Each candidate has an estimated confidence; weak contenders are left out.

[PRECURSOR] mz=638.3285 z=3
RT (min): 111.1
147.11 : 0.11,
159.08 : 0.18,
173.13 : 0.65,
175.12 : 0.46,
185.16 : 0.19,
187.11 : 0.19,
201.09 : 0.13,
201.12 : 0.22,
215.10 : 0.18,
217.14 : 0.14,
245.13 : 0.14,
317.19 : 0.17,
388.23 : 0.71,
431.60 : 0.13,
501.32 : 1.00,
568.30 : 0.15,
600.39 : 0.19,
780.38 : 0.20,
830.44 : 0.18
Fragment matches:
175.12  y1
187.11  int(VD-CO)
201.12  a2
215.10  int(VD)
317.19  y3
388.23  y4
501.32  y5
600.39  y6
830.44  y8
Proposed peptide: LDGQWGIVDVDDVIAAAR (confidence 0.90)
Share of listed intensity explained: 62%
Cleavages seen: 6 of 17

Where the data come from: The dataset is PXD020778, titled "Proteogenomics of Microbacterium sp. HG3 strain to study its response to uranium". The sample analysed here came from Microbacterium sp. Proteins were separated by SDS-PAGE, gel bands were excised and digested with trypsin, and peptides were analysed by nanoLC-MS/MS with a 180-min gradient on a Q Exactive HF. Sample conditions: strain: HG3. The peptides come from proteins digested with trypsin. The mass spectrometer used for acquisition was Q Exactive HF.